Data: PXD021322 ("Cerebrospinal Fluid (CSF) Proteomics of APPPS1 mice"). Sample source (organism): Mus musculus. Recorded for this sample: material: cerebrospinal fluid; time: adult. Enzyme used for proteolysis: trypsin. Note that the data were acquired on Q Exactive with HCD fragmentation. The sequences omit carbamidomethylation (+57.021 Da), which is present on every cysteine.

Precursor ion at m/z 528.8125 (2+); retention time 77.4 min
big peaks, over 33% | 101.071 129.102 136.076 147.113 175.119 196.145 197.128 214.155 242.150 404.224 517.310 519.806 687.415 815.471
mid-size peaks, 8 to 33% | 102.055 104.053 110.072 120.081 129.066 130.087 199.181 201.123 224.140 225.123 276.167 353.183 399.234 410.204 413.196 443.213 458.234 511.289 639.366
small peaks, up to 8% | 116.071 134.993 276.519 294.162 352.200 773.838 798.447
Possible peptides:
1) QLQGLLQTR [99%]
Chemical formula: C45H81N15O14 | Precursor error: +1.6 ppm | Bond coverage: 6 of 8 | Protein's organism: Mus musculus | Residues the ladder does not order: Q1-L2, G4-L5
Assigned peaks: 101.07 -> a1; 175.12 -> y1; 214.16 -> a2; 224.14 -> b2-18; 225.12 -> b2-17; 242.15 -> b2; 276.17 -> y2; 352.20 -> b3-18; 353.18 -> b3-17; 399.23 -> y7-18^2; 404.22 -> y3; 410.20 -> b4-17; 517.31 -> y4; 519.81 -> p-18^2; 687.42 -> y6; 798.45 -> y7-17; 815.47 -> y7